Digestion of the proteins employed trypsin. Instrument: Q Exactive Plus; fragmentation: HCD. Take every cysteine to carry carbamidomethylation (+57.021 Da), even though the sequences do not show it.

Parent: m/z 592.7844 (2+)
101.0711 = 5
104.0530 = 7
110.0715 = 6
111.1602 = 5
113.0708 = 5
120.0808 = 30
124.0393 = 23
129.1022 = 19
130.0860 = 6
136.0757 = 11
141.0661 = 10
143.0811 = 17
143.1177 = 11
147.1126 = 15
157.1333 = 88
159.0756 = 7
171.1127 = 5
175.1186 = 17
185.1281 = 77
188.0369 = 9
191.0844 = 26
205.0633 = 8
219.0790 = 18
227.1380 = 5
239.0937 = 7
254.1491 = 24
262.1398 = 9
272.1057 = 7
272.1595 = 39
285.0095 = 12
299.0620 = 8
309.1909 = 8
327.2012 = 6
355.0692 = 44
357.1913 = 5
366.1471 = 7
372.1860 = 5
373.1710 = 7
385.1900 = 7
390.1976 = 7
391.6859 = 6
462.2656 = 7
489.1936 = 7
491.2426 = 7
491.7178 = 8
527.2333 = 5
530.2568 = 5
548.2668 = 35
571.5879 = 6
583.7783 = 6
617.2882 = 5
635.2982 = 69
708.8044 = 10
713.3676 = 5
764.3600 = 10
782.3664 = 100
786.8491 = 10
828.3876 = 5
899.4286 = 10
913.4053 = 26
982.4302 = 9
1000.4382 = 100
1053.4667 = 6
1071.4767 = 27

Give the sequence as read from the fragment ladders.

Neutral precursor mass: 1183.554 Da, from m/z 592.7844 at charge 2+.

y fragments, read from the C-terminus, starting with one water and one proton (19.018):
y1 147.1126: +128.0948 = K
y2 262.1398: +115.0272 = D
y3 390.1976: +128.0578 = Q
y4 491.2426: +101.0450 = T
y5 548.2668: +57.0242 = G
y6 635.2982: +87.0314 = S
y7 782.3664: +147.0682 = F
y8 913.4053: +131.0389 = M
y9 1000.4382: +87.0329 = S
y10 1071.4767: +71.0385 = A
From the last y ion to the intact peptide (MH+): 113.08 = L/I

b ions: N-terminus first, starting mass one proton (1.007):
b2 185.1281: +184.1208 = possibly A + L/I
b3 272.1595: +87.0314 = S

Calculated mass 1183.554 Da; matched peptide LASMFSGTQDK. The mass differences alone cannot distinguish L from I.

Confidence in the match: 99%
Assigned peaks:
782.3664,y7
1000.4382,y9
157.1333,a2
185.1281,b2
635.2982,y6
272.1595,b3
548.2668,y5
120.0808,Imm-F
1071.4767,y10
913.4053,y8
191.0844,int(SM-CO)
254.1491,b3-H2O
129.1022,y1-H2O
219.0790,int(SM)
147.1126,y1
764.3600,y7-H2O
141.0661,int(AS-H2O)
262.1398,y2
982.4302,y9-H2O
491.7178,y9-H2O(2+)
385.1900,b4-H2O
373.1710,y3-NH3
366.1471,int(SMF)
390.1976,y3
104.0530,Imm-M
159.0756,int(AS)
491.2426,y4
1053.4667,y10-H2O
391.6859,y7(2+)
583.7783,p-H2O(2+)
130.0860,y1-NH3
527.2333,y10-H2O(2+)
617.2882,y6-H2O
101.0711,Imm-Q
530.2568,y5-H2O
372.1860,y3-H2O